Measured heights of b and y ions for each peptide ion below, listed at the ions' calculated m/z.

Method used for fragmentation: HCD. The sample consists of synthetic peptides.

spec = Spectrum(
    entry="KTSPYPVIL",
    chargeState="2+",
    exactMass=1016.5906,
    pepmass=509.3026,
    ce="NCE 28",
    msms=[(773.419, 1.00, "b7+"), (886.503, 0.33, "b8+"), (577.298, 0.31, "b5+"), (245.186, 0.31, "y2+"), (337.679, 0.29, "b6++"), (132.102, 0.25, "y1+"), (441.307, 0.05, "y4+"), (387.213, 0.05, "b7++"), (674.351, 0.02, "b6+"), (289.153, 0.01, "b5++"), (443.755, 0.01, "b8++"), (414.235, 0.01, "b4+"), (317.182, 0.01, "b3+"), (788.455, 0.01, "y7+"), (701.423, 0.01, "y6+"), (604.370, 0.01, "y5+"), (230.150, 0.01, "b2+"), (344.254, 0.01, "y3+")]
)

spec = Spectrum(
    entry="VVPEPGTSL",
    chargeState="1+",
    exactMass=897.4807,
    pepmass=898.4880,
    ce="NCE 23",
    msms=[(700.351, 1.00, "y7+"), (474.256, 0.63, "y5+"), (680.361, 0.04, "b7+"), (767.393, 0.03, "b8+"), (425.239, 0.02, "b4+"), (799.420, 0.01, "y8+"), (579.314, 0.01, "b6+"), (603.298, 0.01, "y6+"), (522.292, 0.01, "b5+"), (199.144, 0.01, "b2+")]
)

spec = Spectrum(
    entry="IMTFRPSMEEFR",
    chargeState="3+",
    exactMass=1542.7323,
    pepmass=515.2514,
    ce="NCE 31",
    msms=[(650.311, 1.00, "y10++"), (715.831, 0.55, "y11++"), (322.187, 0.14, "y2+"), (895.398, 0.08, "y7+"), (599.787, 0.08, "y9++"), (245.132, 0.05, "b2+"), (175.119, 0.04, "y1+"), (451.230, 0.02, "y3+"), (526.253, 0.02, "y8++"), (580.273, 0.01, "y4+"), (448.203, 0.01, "y7++"), (798.345, 0.01, "y6+"), (346.180, 0.01, "b3+"), (711.313, 0.01, "y5+")]
)

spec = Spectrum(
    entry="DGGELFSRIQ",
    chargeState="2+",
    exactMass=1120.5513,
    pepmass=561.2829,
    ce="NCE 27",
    msms=[(650.362, 1.00, "y5+"), (503.294, 0.59, "y4+"), (359.120, 0.56, "b4+"), (763.446, 0.52, "y6+"), (472.204, 0.22, "b5+"), (230.077, 0.21, "b3+"), (147.076, 0.17, "y1+"), (416.262, 0.11, "y3+"), (260.160, 0.09, "y2+"), (975.489, 0.08, "b9+"), (862.405, 0.08, "b8+"), (173.056, 0.07, "b2+"), (619.272, 0.05, "b6+"), (431.706, 0.05, "b8++"), (892.489, 0.04, "y7+"), (382.227, 0.04, "y6++"), (949.510, 0.02, "y8+"), (475.259, 0.02, "y8++"), (325.685, 0.02, "y5++"), (446.748, 0.01, "y7++"), (706.304, 0.01, "b7+"), (488.248, 0.01, "b9++")]
)

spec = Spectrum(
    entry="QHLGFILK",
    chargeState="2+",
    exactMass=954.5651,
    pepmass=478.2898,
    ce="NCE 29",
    msms=[(690.455, 1.00, "y6+"), (577.371, 0.89, "y5+"), (147.113, 0.87, "y1+"), (260.197, 0.66, "y2+"), (414.261, 0.37, "y7++"), (266.125, 0.20, "b2+"), (373.281, 0.17, "y3+"), (696.383, 0.15, "b6+"), (583.299, 0.10, "b5+"), (379.209, 0.10, "b3+"), (520.349, 0.09, "y4+"), (827.514, 0.07, "y7+"), (809.467, 0.06, "b7+"), (436.230, 0.01, "b4+")]
)

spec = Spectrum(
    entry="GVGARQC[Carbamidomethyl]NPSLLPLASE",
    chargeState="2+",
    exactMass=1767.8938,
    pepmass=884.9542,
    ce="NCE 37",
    msms=[(516.266, 1.00, "y5+"), (1253.642, 0.94, "b12+"), (1140.558, 0.67, "b11+"), (843.389, 0.53, "b8+"), (235.092, 0.30, "y2+"), (148.060, 0.27, "y1+"), (1027.474, 0.25, "b10+"), (306.130, 0.17, "y3+"), (514.241, 0.15, "b10++"), (629.350, 0.13, "y6+"), (570.783, 0.10, "b11++"), (729.346, 0.10, "b7+"), (441.257, 0.09, "b5+"), (157.097, 0.07, "b2+"), (940.442, 0.07, "b9+"), (422.198, 0.06, "b8++"), (470.725, 0.06, "b9++"), (627.325, 0.06, "b12++"), (419.214, 0.06, "y4+"), (569.315, 0.05, "b6+"), (675.851, 0.02, "b13++"), (214.119, 0.02, "b3+"), (1463.779, 0.02, "b14+")]
)

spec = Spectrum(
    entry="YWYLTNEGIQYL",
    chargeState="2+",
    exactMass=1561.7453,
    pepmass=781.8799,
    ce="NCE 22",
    msms=[(295.165, 1.00, "y2+"), (1268.595, 0.63, "b10+"), (513.213, 0.38, "b3+"), (423.224, 0.31, "y3+"), (350.150, 0.30, "b2+"), (1027.452, 0.29, "b8+"), (626.297, 0.26, "b4+"), (937.463, 0.23, "y8+"), (1140.536, 0.22, "b9+"), (970.430, 0.18, "b7+"), (132.102, 0.17, "y1+"), (727.345, 0.15, "b5+")]
)

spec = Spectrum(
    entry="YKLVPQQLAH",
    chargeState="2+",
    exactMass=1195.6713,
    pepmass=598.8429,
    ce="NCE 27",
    msms=[(693.368, 1.00, "y6+"), (905.520, 0.32, "y8+"), (504.318, 0.25, "b4+"), (292.166, 0.24, "b2+"), (792.436, 0.21, "y7+"), (405.250, 0.18, "b3+"), (156.077, 0.15, "y1+"), (517.311, 0.08, "y9++"), (1041.609, 0.07, "b9+"), (227.114, 0.04, "y2+"), (468.257, 0.04, "y4+"), (340.198, 0.02, "y3+"), (970.572, 0.02, "b8+"), (347.188, 0.01, "y6++"), (596.315, 0.01, "y5+"), (857.488, 0.01, "b7+"), (429.248, 0.01, "b7++"), (1033.615, 0.01, "y9+"), (729.429, 0.01, "b6+"), (396.722, 0.01, "y7++")]
)

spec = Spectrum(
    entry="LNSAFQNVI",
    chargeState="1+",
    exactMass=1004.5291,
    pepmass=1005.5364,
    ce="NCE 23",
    msms=[(874.442, 1.00, "b8+"), (473.272, 0.20, "y4+"), (661.330, 0.19, "b6+"), (775.373, 0.18, "b7+"), (778.409, 0.10, "y7+"), (620.340, 0.10, "y5+"), (533.272, 0.08, "b5+")]
)

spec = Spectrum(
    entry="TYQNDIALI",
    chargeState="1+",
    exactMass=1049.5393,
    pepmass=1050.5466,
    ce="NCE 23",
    msms=[(919.452, 1.00, "b8+"), (806.368, 1.00, "b7+"), (735.331, 0.69, "b6+"), (622.247, 0.48, "b5+"), (786.436, 0.14, "y7+"), (393.177, 0.10, "b3+"), (507.220, 0.08, "b4+"), (658.377, 0.08, "y6+")]
)

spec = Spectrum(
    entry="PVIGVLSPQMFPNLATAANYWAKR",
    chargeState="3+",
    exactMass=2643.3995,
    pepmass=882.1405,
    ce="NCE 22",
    msms=[(990.001, 1.00, "y17++"), (1033.517, 0.85, "y18++"), (1090.059, 0.62, "y19++"), (466.302, 0.48, "b5+"), (579.386, 0.47, "b6+"), (666.419, 0.47, "b7+"), (1168.104, 0.39, "y21++"), (197.128, 0.27, "b2+"), (310.213, 0.23, "b3+"), (1224.646, 0.17, "y22++"), (367.234, 0.15, "b4+"), (877.446, 0.12, "y15++"), (1169.639, 0.12, "b11+"), (1139.594, 0.09, "y20++"), (811.926, 0.09, "y14++"), (175.119, 0.07, "y1+"), (1022.570, 0.06, "b10+"), (738.391, 0.05, "y13++")]
)

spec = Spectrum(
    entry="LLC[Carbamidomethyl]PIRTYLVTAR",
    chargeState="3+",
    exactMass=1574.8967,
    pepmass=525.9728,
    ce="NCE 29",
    msms=[(675.372, 1.00, "y11++"), (595.356, 0.63, "y10++"), (731.914, 0.18, "y12++"), (227.175, 0.08, "b2+"), (446.272, 0.04, "y4+"), (387.206, 0.04, "b3+"), (347.204, 0.03, "y3+"), (559.356, 0.03, "y5+"), (175.119, 0.03, "y1+"), (490.288, 0.02, "y8++"), (546.830, 0.02, "y9++"), (823.467, 0.01, "y7+"), (722.420, 0.01, "y6+"), (854.492, 0.01, "b7+")]
)

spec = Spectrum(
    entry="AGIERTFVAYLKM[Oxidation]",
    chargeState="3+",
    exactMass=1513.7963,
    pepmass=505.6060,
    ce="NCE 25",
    msms=[(641.333, 1.00, "y5+"), (570.296, 0.61, "y4+"), (722.387, 0.56, "y12++"), (637.334, 0.56, "y10++"), (775.410, 0.52, "b7+"), (407.232, 0.42, "y3+"), (693.876, 0.32, "y11++"), (294.148, 0.31, "y2+"), (388.208, 0.28, "b7++"), (437.743, 0.21, "b8++"), (740.401, 0.20, "y6+"), (874.478, 0.20, "b8+"), (321.170, 0.17, "y5++"), (285.651, 0.15, "y4++"), (166.053, 0.12, "y1+"), (628.341, 0.12, "b6+"), (129.066, 0.11, "b2+"), (370.704, 0.10, "y6++"), (572.813, 0.09, "y9++"), (945.515, 0.09, "b9+"), (473.261, 0.08, "b9++"), (527.294, 0.06, "b5+"), (242.150, 0.06, "b3+"), (314.674, 0.04, "b6++"), (264.150, 0.03, "b5++"), (1108.579, 0.02, "b10+"), (1221.663, 0.01, "b11+"), (887.470, 0.01, "y7+"), (554.793, 0.01, "b10++"), (611.335, 0.01, "b11++"), (444.238, 0.01, "y7++"), (204.120, 0.01, "y3++")]
)